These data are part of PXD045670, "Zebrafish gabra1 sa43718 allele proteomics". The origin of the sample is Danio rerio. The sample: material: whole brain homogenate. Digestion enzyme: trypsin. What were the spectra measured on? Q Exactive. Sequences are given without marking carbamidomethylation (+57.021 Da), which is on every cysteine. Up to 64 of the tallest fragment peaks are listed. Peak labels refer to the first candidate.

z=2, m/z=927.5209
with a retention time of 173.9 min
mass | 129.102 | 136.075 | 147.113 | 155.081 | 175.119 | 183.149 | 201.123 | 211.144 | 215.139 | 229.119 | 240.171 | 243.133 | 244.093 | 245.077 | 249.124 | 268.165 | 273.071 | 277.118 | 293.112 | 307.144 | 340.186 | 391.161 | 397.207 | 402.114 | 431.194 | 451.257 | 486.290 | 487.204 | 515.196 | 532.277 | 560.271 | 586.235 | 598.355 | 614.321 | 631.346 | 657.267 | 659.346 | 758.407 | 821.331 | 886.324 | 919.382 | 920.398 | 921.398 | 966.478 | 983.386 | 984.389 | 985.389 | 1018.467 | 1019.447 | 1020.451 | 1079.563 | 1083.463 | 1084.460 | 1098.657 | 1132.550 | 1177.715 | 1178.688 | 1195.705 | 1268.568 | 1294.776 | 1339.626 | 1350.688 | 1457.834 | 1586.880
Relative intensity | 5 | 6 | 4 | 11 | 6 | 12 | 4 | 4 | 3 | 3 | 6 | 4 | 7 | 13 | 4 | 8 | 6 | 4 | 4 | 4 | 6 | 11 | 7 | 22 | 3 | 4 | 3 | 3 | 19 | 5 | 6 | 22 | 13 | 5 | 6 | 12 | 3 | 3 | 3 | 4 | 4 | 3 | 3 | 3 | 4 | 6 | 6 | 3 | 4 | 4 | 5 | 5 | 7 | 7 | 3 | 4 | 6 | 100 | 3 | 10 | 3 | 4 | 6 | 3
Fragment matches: 175.119: y1+; 1098.657: y10+; 1195.705: y11+; 598.355: y11++; 1294.776: y12+; 1457.834: y13+; 1586.880: y14+; 155.081: b2+; 268.165: b3+; 397.207: b4+; 560.271: b5+; 659.346: b6+; 1178.688: y11-NH3+; 240.171: a3+; 532.277: a5+; 631.346: a6+; 183.149: int(PI-CO); 201.123: int(TV); 211.144: int(PI); 215.139: int(LT); 229.119: int(VE); 243.133: int(IE); 293.112: int(EY); 340.186: int(PIE); 136.075: imm. Y
Candidates, best first:
  GPIEYVPPATVEVLLTR (90%)
Intensity explained: 52%; Bond coverage: 7 of 16; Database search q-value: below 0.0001; Taxon: Danio rerio; Observed mass: 1853.027 Da; Residues the ladder does not order: G1-P2, P8-T16